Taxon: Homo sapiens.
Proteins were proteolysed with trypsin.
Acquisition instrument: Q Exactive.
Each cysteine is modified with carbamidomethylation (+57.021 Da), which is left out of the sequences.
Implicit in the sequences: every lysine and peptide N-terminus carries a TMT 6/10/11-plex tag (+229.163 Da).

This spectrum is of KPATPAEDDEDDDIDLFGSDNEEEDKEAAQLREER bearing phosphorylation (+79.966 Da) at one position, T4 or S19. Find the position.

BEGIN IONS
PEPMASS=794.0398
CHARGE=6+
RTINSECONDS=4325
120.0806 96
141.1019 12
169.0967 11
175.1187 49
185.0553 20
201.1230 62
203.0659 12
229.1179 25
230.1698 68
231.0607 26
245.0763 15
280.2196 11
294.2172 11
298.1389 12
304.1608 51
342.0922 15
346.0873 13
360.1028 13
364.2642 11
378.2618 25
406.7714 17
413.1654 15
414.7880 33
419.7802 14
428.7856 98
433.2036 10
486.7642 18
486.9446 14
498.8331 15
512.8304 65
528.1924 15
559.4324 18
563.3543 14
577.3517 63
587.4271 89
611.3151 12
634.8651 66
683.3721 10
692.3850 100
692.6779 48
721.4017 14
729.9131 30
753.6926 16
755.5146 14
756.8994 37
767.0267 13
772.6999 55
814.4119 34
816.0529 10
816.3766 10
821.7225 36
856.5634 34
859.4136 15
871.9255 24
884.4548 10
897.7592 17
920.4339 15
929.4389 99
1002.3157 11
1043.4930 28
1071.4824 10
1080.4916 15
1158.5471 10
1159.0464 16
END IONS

There is a fit between b4^2 at 428.7856, b9^2 at 692.3850 and b13^2 at 929.4389 and S19, and none between b4^2 at 428.7856, b9^2 at 692.3850 and b13^2 at 929.4389 and T4. The peptide is KPATPAEDDEDDDIDLFGS[Phospho]DNEEEDKEAAQLREER; the site is S19.

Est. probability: 0.99
Fragment assignments:
692.3850: b9^2
929.4389: b13^2
428.7856: b4^2
120.0806: Imm-F
587.4271: b1
230.1698: tag ion
634.8651: b8^2
512.8304: b6^2
577.3517: b7^2
201.1230: int DI-CO
304.1608: y2
175.1187: y1
756.8994: b10^2
856.5634: b4
814.4119: b11^2
729.9131: y10^2
1043.4930: b15^2
231.0607: int DD
229.1179: int DI
378.2618: b3^2
871.9255: b12^2
559.4324: a1
486.7642: y8^2
1159.0464: y18-H3PO4^2 iso1
413.1654: int PAED
245.0763: int ED
920.4339: b13-H2O^2
342.0922: int EDD-H2O
528.1924: int PAEDD
419.7802: b4-H2O^2
721.4017: y10-NH3^2
486.9446: y10^3
755.5146: b3
346.0873: int DDD
360.1028: int EDD
611.3151: y13^3
203.0659: int DD-CO
141.1019: int PA-CO
298.1389: int PAE
294.2172: b1^2
169.0967: int PA
433.2036: y3
683.3721: b9-H2O^2
884.4548: y7-NH3
1158.5471: y18-H3PO4^2